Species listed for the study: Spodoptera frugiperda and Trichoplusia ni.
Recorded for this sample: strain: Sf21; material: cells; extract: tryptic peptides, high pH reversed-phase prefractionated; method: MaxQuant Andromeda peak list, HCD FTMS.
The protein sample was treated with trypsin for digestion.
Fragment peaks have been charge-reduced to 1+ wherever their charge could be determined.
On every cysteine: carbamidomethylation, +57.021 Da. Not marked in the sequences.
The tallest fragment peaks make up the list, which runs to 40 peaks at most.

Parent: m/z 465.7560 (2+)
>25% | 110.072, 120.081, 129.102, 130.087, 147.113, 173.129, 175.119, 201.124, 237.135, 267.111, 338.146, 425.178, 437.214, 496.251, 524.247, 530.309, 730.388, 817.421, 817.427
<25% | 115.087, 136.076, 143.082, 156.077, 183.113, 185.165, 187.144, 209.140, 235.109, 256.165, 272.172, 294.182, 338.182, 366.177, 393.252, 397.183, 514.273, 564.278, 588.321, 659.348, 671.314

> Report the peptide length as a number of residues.
The peptide is 8 residues long.

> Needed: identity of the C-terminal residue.
Lysine, written K.

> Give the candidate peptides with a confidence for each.
  ISAEHVFK [99%]

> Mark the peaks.
immonium H: 110.07
immonium F: 120.08
y1-H2O: 129.10
y1-NH3: 130.09
y1: 147.11
a2: 173.13
b2-H2O: 183.11
b2: 201.12
int(HV-CO): 209.14
int(HV): 237.14
int(EH): 267.11
y2: 294.18
int(AEH): 338.15
int(EHV): 366.18
y3: 393.25
int(SAEH): 425.18
int(AEHV): 437.21
y4: 530.31
y5: 659.35
y6: 730.39
y7: 817.42